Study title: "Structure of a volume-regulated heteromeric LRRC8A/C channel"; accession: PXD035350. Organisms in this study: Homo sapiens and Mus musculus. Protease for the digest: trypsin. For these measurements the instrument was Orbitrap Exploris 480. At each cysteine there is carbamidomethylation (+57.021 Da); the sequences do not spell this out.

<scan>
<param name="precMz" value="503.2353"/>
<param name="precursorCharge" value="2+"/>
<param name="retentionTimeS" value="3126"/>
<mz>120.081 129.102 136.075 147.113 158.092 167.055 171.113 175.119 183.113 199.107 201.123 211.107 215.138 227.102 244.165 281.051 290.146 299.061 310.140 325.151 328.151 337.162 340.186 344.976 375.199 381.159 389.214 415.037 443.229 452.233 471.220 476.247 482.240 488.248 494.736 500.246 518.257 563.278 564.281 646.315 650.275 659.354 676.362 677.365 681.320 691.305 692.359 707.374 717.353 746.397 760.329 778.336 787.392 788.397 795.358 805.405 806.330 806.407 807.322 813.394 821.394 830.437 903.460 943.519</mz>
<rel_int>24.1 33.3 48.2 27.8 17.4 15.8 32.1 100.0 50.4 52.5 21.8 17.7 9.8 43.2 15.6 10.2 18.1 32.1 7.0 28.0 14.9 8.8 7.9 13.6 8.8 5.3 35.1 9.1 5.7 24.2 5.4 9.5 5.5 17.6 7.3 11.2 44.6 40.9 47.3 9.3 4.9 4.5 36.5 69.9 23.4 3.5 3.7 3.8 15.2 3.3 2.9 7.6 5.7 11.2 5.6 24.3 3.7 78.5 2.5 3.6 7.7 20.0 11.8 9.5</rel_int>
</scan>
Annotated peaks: 175.119: y1 +R; 290.146: y2 +D; 389.214: y3 +V; 518.257: y4 +E; 681.320: y5 +Y; 795.358: y6 +N; 211.107: b2 +(-17.03)-QV; 325.151: b3 +N; 158.092: y1-NH3; 500.246: y4-H2O; 778.336: y6-NH3; 183.113: a2; 136.075: Y immonium
Sequence: (-17.03)-QVNYEVDR
Estimated confidence: confident
Alternatives: none
Mods: cyclisation to pyroglutamate on the N-terminus
Elemental formula: C43H64N12O16
Calculated mass: 1004.4563 Da
Explained intensity: 31%
Cleavages seen: 6 of 7
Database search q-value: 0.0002
Taxon: Homo sapiens
Observed mass: 1004.456 Da
Order not shown by the fragments: Q1-V2